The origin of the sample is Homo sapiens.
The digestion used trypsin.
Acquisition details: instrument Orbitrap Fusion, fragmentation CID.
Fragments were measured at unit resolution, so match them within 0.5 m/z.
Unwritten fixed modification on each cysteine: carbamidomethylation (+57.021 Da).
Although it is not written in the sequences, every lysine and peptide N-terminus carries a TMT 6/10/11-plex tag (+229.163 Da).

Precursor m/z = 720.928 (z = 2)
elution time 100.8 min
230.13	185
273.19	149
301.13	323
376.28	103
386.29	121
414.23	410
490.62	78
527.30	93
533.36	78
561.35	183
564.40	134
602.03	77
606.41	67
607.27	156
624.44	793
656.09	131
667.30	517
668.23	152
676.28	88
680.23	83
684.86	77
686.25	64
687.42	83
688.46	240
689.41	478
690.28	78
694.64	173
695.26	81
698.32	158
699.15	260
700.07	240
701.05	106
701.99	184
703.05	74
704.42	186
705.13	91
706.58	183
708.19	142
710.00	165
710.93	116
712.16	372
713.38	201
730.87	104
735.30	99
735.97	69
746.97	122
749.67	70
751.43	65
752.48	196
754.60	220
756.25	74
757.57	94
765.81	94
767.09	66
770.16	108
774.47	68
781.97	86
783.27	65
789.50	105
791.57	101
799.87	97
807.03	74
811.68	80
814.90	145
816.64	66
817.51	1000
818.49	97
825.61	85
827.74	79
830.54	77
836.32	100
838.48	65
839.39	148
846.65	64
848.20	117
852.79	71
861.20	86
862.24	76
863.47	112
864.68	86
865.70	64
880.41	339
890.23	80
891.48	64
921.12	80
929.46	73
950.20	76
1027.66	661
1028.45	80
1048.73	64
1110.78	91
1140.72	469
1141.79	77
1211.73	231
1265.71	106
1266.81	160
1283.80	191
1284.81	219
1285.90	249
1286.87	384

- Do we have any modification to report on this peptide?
  No, nothing to report.

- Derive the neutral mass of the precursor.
  1439.841 Da; that is (m/z − 1.00728) times 2.

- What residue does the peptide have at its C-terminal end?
  R, arginine.

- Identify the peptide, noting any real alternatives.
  {"AIFQQPPVGVR": "99%"}

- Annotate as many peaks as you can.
  527.30 [y5] | 624.44 [y6] | 752.48 [y7] | 880.41 [y8] | 1027.66 [y9] | 1140.72 [y10] | 301.13 [b1] | 414.23 [b2] | 561.35 [b3] | 689.41 [b4] | 817.51 [b5] | 1110.78 [b8] | 1266.81 [b10] | 606.41 [y6-H2O] | 863.47 [y8-NH3] | 273.19 [a1] | 386.29 [a2] | 533.36 [a3] | 789.50 [a5] | 712.16 [precursor-H2O++] | 690.28 [b4 iso1] | 818.49 [b5 iso1] | 1141.79 [y10 iso1]

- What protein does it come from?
  ATP-dependent RNA helicase DHX30 (DHX30, Q7L2E3), residues 715 to 725.

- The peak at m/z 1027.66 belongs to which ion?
  Peak at m/z 1027.66, assigned y9: the last 9 residues (FQQPPVGVR), charge 1+.